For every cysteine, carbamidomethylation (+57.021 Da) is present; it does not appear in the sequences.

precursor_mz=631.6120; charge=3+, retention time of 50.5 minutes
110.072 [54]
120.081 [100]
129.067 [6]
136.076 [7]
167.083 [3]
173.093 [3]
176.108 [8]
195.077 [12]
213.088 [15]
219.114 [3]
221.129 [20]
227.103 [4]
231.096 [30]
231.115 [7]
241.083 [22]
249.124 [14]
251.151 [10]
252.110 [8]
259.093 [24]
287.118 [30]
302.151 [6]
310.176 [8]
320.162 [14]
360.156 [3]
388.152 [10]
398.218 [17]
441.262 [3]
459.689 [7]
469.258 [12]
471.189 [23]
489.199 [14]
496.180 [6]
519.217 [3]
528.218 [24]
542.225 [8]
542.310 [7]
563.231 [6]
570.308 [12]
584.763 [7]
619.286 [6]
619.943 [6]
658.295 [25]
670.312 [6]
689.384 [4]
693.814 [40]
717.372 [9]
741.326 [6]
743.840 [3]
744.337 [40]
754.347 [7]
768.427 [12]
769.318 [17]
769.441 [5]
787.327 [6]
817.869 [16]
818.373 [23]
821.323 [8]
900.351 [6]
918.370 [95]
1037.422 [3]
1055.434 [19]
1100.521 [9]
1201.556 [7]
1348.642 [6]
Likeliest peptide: EEFTAFLHPEEFEHM (99%)
Modified residues: none; Chemical formula: C87H117N19O27S; Precursor mass error: +2.9 ppm; Cleavages seen: 11 of 14; From protein: Reticulocalbin-1 (RCN1, Q15293); Measured neutral mass: 1891.814 Da; Order not shown by the fragments: F12-E13, H14-M15
Peak labels: imm H = 110.072, imm F = 120.081, internal-TA = 173.093, internal-AF = 219.114, internal-FT-CO = 221.129, internal-PE = 227.103, a2 = 231.096, internal-FT-H2O = 231.115, b2-H2O = 241.083, internal-FT = 249.124, internal-LH = 251.151, b2 = 259.093, y2 = 287.118, internal-FTA-H2O = 302.151, internal-FTA = 320.162, b3-H2O = 388.152, internal-FLH = 398.218, y7^2 = 459.689, internal-AFLH = 469.258, b4-H2O = 489.199, y8-H2O^2 = 519.217, y8^2 = 528.218, y4 = 563.231, y9^2 = 584.763, y10^2 = 658.295, y11^2 = 693.814, y12^2 = 744.337, internal-PEEFEH = 769.318, y13^2 = 817.869, y13^2 iso1 = 818.373, y6 = 821.323, y7-H2O = 900.351, y7 = 918.370, y8-H2O = 1037.422, y8 = 1055.434, b10 = 1201.556

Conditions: Biological source: Homo sapiens. Method used for fragmentation: HCD.